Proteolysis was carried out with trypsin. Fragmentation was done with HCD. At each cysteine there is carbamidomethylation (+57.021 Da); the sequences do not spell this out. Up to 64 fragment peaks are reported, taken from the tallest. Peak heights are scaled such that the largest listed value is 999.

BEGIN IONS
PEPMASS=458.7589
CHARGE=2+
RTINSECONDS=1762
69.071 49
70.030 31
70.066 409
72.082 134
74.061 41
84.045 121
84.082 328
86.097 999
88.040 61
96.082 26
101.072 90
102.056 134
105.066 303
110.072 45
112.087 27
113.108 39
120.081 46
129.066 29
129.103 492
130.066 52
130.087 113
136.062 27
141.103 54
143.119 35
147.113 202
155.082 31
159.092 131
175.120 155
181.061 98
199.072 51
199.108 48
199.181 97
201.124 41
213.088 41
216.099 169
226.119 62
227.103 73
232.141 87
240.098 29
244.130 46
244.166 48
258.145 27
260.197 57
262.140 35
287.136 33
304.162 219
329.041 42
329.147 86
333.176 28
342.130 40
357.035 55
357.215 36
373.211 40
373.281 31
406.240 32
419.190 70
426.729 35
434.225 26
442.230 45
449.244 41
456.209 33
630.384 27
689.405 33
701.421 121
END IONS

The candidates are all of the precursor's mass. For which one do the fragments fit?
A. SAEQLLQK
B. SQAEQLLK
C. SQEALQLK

Candidate B. Matched b and y ions by option: 1 for A, 7 for B and 4 for C.

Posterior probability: 0.98
Peak annotations:
84.05 → imm E-H2O
84.08 → imm K-NH3
86.10 → imm L/I
101.07 → imm Q
102.06 → imm E
129.10 → y1-H2O
130.09 → y1-NH3
147.11 → y1
199.07 → b2-NH3
216.10 → b2
260.20 → y2
287.14 → b3
329.15 → internal QAE
373.28 → y3
406.24 → y7-H2O++
442.23 → internal AEQL
630.38 → y5
701.42 → y6